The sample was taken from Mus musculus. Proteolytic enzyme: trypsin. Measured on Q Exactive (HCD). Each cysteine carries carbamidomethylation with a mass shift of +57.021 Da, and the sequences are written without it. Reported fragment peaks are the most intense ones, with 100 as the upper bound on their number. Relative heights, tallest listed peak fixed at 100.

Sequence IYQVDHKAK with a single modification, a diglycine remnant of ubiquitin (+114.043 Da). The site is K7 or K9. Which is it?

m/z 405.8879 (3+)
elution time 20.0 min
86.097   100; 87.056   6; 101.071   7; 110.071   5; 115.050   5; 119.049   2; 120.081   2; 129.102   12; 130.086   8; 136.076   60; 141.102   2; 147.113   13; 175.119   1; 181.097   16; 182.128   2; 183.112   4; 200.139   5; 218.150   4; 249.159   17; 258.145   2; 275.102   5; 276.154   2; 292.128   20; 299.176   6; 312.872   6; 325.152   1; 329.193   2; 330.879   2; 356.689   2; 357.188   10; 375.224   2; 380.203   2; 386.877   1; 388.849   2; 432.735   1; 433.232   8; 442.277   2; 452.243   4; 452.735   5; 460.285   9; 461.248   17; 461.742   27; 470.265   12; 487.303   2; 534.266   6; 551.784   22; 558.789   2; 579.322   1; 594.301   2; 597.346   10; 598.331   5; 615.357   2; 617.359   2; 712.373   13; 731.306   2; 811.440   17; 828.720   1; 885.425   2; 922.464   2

The evidence from y1 at 147.113 and y2 at 218.150 fits K7 and not K9. K7 carries the modification: IYQVDHK[+114.0429]AK.

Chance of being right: 0.99
Assigned peaks: 86.097 imm L/I; 136.076 imm Y; 461.742 y7-NH3++; 551.784 y8++; 292.128 internal YQ; 811.440 y6; 461.248 y7-H2O++; 249.159 a2; 712.373 y5; 147.113 y1; 129.102 y1-H2O; 597.346 y4; 460.285 y3; 130.086 y1-NH3; 101.071 imm Q; 299.176 y4++; 110.071 imm H; 200.139 y2-H2O; 218.150 y2; 442.277 y3-H2O; 922.464 y7-NH3; 356.689 y5++; 594.301 internal VDHK[+114.0429]; 380.203 internal HK[+114.0429]